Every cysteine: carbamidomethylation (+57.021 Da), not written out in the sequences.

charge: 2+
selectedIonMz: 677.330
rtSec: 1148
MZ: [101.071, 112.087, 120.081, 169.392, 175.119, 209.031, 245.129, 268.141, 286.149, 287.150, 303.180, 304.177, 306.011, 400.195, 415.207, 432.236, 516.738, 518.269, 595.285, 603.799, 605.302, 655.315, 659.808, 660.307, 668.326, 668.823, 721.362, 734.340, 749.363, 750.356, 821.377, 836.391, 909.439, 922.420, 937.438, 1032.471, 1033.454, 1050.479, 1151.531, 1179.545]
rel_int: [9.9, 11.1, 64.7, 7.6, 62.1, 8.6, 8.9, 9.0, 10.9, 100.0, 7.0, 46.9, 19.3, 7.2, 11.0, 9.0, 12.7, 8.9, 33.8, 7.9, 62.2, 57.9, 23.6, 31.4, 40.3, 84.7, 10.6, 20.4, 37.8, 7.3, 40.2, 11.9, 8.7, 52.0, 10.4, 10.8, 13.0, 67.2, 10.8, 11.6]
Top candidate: FRQTSESTNQR, probability 0.99
Calculated monoisotopic mass: 1352.6433 Da
Bond coverage: 10 of 10
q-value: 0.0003
Precursor neutral mass: 1352.645 Da
Labelled peaks:
175.119	y1
303.180	y2
518.269	y4
605.302	y5
734.340	y6
821.377	y7
922.420	y8
1050.479	y9
603.799	y10^2+
304.177	b2
432.236	b3
749.363	b6
836.391	b7
937.438	b8
1179.545	b10
286.149	y2-NH3
400.195	y3-NH3
1032.471	y9-H2O
516.738	y9-H2O^2+
595.285	y10-NH3^2+
287.150	b2-NH3
415.207	b3-NH3
721.362	a6
909.439	a8
668.326	p-H2O^2+
668.823	p-NH3^2+
101.071	imm. Q
112.087	imm. R-NH3
120.081	imm. F

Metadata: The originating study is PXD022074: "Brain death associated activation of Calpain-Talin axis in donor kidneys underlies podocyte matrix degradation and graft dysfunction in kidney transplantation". The biological source of the sample is Homo sapiens. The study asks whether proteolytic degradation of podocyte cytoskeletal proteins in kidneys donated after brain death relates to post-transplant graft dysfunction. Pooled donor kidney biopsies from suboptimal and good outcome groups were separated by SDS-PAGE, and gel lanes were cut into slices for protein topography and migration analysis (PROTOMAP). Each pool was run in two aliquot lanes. Recorded for this sample: run type: fraction series; material: kidney cortex biopsy, pooled; fraction: gel slice 19. enzyme=trypsin. Instrument: Q Exactive HF.